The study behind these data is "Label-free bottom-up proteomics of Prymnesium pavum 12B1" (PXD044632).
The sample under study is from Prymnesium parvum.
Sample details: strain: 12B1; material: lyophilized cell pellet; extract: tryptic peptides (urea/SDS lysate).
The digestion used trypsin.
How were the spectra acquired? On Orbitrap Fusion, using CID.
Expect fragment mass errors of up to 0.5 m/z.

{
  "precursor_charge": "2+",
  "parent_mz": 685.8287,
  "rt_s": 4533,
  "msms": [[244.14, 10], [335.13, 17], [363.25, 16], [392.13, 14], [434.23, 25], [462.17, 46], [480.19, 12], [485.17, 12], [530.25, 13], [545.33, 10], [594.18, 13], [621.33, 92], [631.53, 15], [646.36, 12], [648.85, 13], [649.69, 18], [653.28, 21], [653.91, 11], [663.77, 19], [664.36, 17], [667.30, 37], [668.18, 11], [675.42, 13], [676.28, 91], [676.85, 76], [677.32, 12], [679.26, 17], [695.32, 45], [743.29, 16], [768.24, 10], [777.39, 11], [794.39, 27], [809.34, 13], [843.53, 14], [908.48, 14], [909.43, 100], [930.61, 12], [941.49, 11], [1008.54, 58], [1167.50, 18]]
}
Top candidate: AGAYVDVTNFEGK
Confidence in the match: 99%
Chemical formula: C61H91N15O21 | Precursor error: -6.2 ppm | Cleavages seen: 7 of 12 | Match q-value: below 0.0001 | Residues the ladder does not order: A1-Y4, F10-E11, G12-K13
Marked peaks: 335.13 (a_4), 363.25 (b_4), 434.23 (a_5), 462.17 (b_5), 480.19 (y_4), 594.18 (y_5), 676.28 (b_7), 676.85 (prec-H2O^2), 695.32 (y_6), 777.39 (b_8), 794.39 (y_7), 909.43 (y_8), 1008.54 (y_9), 1167.50 (b_11)